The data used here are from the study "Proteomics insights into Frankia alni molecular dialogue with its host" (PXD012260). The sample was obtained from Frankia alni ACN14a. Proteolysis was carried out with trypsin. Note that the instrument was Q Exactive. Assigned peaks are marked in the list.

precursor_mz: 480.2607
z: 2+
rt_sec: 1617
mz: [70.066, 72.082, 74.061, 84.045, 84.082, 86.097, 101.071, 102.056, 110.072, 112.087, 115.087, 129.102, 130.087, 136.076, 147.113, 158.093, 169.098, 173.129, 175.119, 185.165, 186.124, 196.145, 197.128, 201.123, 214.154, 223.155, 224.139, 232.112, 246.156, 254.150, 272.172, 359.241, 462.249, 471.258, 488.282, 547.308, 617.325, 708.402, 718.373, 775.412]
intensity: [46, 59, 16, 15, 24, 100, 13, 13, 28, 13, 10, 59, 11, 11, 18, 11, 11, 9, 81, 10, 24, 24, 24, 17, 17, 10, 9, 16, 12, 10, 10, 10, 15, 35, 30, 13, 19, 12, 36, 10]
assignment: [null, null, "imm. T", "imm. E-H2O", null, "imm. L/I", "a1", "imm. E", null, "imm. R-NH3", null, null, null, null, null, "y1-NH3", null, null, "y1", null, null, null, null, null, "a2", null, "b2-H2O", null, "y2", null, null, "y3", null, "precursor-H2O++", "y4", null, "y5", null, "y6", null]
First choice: QLTEELAR 99%
Theoretical neutral mass: 958.5084 Da | Explained intensity: 47% | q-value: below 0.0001 | Organism: Frankia alni | Observed mass: 958.507 Da